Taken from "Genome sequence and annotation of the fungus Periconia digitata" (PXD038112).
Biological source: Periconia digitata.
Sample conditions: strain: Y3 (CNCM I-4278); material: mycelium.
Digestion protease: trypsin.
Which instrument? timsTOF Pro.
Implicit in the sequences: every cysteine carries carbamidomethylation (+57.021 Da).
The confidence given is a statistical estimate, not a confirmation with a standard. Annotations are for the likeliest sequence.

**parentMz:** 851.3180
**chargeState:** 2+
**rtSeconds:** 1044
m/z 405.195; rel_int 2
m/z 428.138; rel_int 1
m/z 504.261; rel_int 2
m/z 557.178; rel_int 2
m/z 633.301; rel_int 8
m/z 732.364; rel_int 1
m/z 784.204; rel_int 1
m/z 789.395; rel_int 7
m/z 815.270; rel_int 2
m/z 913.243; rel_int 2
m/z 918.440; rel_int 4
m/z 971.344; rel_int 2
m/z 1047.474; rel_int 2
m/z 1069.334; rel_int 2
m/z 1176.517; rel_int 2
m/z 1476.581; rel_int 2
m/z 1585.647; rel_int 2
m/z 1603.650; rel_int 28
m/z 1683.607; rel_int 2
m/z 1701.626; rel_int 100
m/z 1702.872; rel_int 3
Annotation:
405.195	y3 +EEK
504.261	y4 +V
633.301	y5 +E
732.364	y6 +V
789.395	y7 +G
918.440	y8 +E
1047.474	y9 +E
1176.517	y10 +E
784.204	b7
913.243	b8 +E
1069.334	b10 +GV
428.138	b5-H3PO4
557.178	b6-H3PO4
815.270	b8-H3PO4
971.344	b10-H3PO4
1701.626	p
Peptide call: AGS[Phospho]DDEEEGVEVEEK
Estimated confidence: 90%
Other candidates: -
Mods: phosphorylation on S3
Monoisotopic mass: 1700.6302 Da
Error: -5.1 ppm
Intensity explained: 79%
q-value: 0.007
Protein: Ran GTPase activating protein 1 (PDIGIT_LOCUS4587, A0A9W4UC40)
Neutral mass: 1700.621 Da
Stretches of unproven order: A1-D5, E13-K15